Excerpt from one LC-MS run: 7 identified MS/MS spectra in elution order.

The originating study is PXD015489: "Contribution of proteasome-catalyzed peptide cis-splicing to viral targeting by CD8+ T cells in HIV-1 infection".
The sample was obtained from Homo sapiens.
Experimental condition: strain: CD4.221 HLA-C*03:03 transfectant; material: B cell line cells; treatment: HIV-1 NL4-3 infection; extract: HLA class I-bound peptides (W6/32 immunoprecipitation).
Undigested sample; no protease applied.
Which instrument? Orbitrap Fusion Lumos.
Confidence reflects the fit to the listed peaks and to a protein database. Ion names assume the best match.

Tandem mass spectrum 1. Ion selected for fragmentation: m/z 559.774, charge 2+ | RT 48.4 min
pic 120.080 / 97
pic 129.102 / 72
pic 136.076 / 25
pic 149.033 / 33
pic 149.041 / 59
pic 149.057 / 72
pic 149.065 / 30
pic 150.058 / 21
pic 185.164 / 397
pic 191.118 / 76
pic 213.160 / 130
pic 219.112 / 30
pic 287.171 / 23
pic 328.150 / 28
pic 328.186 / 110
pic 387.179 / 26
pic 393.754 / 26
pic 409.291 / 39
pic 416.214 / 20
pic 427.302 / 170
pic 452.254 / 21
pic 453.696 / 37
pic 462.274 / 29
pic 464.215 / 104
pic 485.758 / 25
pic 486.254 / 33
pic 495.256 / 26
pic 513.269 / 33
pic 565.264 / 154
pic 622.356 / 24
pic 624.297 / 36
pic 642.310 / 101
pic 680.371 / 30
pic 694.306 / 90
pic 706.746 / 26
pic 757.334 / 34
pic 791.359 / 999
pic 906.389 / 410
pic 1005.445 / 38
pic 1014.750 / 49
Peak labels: y1 at 150.058, y4 at 464.215, y5 at 565.264, y6 at 694.306, y7 at 791.359, y8 at 906.389, y8^2+ at 453.696, y9 at 1005.445, b2 at 213.160, b3 at 328.186, y7-H2O^2+ at 387.179, a2 at 185.164, internal TGK at 287.171, internal PET at 328.150, internal ETGK at 416.214, internal PETGK at 513.269, internal PETGKE at 642.310
What it could be:
- IVDPETGKEM - firm
PTMs: none; Share of listed intensity explained: 72%; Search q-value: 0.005

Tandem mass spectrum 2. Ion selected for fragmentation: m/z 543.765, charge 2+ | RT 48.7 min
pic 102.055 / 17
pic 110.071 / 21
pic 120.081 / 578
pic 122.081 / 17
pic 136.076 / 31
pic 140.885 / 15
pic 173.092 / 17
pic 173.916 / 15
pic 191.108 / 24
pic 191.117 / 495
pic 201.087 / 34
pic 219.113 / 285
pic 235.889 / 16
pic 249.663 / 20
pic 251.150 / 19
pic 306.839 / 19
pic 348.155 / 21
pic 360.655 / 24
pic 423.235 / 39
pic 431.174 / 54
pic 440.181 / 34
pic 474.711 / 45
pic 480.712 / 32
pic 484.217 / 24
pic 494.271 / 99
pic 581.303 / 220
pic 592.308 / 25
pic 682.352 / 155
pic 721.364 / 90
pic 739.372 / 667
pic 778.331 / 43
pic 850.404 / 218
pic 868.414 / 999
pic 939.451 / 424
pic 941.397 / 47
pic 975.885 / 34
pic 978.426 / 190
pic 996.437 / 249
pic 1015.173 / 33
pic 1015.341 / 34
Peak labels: y3 at 423.235, y4 at 494.271, y5 at 581.303, y6 at 682.352, y7 at 739.372, y8 at 868.414, y9 at 939.451, b2 at 219.113, b3 at 348.155, y7-H2O at 721.364, y8-H2O at 850.404, a2 at 191.117, internal AE-CO at 173.092, internal AE at 201.087, imm E at 102.055, imm F at 120.081
What it could be:
- FAEGTSARTF - firm
PTMs: none; Share of listed intensity explained: 80%; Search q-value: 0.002

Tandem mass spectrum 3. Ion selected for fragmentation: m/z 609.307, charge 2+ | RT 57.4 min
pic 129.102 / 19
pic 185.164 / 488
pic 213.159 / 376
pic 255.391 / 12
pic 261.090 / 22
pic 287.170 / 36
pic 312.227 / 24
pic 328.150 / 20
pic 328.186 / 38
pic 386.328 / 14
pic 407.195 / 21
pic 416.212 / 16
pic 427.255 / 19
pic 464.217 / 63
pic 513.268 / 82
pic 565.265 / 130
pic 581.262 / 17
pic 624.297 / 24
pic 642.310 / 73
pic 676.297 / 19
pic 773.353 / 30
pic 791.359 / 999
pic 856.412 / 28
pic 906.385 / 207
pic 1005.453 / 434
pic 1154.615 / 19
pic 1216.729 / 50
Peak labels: y3 at 407.195, y4 at 464.217, y5 at 565.265, y7 at 791.359, y8 at 906.385, y9 at 1005.453, b2 at 213.159, b3 at 312.227, b4 at 427.255, y2-H2O at 261.090, y6-H2O at 676.297, y7-H2O at 773.353, a2 at 185.164, internal TGK at 287.170, internal PET at 328.150, internal IVD at 328.186, internal ETGK at 416.212, internal PETGK at 513.268, internal PETGKE at 642.310
What it could be:
- VIVDPETGKEM - firm
PTMs: none; Share of listed intensity explained: 94%; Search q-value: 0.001

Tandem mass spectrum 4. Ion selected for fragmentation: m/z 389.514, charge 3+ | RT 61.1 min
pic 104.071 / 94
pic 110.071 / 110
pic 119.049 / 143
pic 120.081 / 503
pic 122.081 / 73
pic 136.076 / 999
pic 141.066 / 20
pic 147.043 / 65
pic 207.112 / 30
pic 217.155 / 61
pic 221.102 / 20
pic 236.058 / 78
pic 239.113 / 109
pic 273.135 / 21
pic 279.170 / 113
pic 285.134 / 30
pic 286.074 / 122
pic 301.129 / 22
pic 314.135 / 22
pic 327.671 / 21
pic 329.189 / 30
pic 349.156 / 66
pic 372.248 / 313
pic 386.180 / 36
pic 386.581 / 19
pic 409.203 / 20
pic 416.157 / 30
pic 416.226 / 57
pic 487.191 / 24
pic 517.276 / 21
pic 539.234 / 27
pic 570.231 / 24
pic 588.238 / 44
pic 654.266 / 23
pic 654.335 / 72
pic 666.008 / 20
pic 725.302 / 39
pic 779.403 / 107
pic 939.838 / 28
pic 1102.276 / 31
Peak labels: y2 at 279.170, y3 at 416.226, y4 at 517.276, y5 at 654.335, y5^2+ at 327.671, y6^2+ at 409.203, a2 at 207.112, internal HT-H2O at 221.102, internal HT at 239.113, internal YH-CO at 273.135, internal HF at 285.134, internal YH at 301.129, internal THF at 386.180, internal DYH at 416.157, internal ADYH at 487.191, internal YHTH at 539.234, imm H at 110.071, imm F at 120.081, imm Y at 136.076
What it could be:
- YADYHTHFL - firm
PTMs: none; Share of listed intensity explained: 61%; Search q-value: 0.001

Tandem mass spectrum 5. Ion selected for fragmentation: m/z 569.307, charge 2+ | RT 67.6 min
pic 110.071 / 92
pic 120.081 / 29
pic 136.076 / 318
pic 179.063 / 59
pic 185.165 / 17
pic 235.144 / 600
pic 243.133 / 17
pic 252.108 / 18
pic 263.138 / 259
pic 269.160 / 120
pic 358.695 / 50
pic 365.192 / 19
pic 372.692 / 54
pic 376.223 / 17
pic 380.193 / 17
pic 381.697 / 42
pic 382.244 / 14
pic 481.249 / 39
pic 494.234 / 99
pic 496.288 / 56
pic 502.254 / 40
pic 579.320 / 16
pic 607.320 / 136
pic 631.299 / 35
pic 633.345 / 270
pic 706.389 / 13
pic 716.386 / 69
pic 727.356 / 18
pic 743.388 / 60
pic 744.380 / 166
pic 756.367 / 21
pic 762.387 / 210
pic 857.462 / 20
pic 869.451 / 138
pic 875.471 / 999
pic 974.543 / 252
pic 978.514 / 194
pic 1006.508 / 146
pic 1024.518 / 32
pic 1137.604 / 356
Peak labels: y2 at 269.160, y3 at 382.244, y4 at 496.288, y5 at 633.345, y6 at 762.387, y6^2+ at 381.697, y7 at 875.471, y8 at 974.543, b2 at 263.138, b3 at 376.223, b6 at 756.367, b7 at 869.451, b8 at 1006.508, y6-H2O at 744.380, y6-H2O^2+ at 372.692, y7-H2O at 857.462, a2 at 235.144, a8 at 978.514, prec at 1137.604, internal LE at 243.133, internal HN at 252.108, internal HNL at 365.192, internal LEH at 380.193, internal LEHN at 494.234, internal HNLH at 502.254, imm H at 110.071, imm Y at 136.076
What it could be:
- YVLEHNLHL - firm
PTMs: none; Share of listed intensity explained: 89%; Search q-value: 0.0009

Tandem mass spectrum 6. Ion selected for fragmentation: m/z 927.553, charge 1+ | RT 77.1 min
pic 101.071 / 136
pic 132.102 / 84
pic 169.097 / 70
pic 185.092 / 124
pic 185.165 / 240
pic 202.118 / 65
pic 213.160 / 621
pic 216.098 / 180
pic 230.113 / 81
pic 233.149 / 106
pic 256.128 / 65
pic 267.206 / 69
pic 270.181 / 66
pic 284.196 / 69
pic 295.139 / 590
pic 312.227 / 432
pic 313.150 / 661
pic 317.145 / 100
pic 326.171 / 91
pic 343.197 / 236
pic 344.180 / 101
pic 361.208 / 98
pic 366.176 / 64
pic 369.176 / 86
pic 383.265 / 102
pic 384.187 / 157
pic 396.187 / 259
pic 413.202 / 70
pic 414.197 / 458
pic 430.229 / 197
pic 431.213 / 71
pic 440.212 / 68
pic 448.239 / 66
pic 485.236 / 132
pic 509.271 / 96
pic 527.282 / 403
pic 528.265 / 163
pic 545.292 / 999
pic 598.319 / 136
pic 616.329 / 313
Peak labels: y1 at 132.102, y2 at 233.149, y3 at 361.208, y4 at 448.239, y5 at 545.292, y6 at 616.329, b2 at 213.160, b3 at 312.227, b4 at 383.265, y3-H2O at 343.197, y4-H2O at 430.229, y4-NH3 at 431.213, y5-H2O at 527.282, y5-NH3 at 528.265, y6-H2O at 598.319, a2 at 185.165, internal AP at 169.097, internal PS at 185.092, internal QT-CO at 202.118, internal SQ at 216.098, internal QT at 230.113, internal APS at 256.128, internal VVA at 270.181, internal PSQ-H2O at 295.139, internal PSQ at 313.150, internal SQT at 317.145, internal APSQ at 384.187, internal PSQT at 414.197, imm Q at 101.071
What it could be:
- IVVAPSQTL - firm
PTMs: none; Share of listed intensity explained: 86%; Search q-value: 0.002

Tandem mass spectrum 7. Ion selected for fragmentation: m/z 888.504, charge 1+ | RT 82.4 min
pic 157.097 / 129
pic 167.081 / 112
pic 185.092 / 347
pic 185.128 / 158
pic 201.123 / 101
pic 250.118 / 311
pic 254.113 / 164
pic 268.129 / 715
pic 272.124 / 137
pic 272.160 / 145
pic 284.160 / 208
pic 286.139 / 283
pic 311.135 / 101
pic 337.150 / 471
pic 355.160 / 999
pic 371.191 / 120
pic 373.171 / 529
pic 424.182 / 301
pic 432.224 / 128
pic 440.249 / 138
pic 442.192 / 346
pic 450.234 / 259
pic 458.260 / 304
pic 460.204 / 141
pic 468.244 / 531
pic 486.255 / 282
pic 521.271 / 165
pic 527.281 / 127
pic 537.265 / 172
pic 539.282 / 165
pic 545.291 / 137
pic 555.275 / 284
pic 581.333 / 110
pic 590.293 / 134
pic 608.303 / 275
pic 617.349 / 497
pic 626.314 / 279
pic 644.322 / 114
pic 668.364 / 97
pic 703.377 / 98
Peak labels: y6 at 617.349, b2 at 185.128, b3 at 272.160, b7 at 644.322, b6-H2O at 539.282, b7-H2O at 626.314
What it could be:
- LASPSTSIL - good
- SDAVLSALL - speculative
PTMs: none; Share of listed intensity explained: 13%; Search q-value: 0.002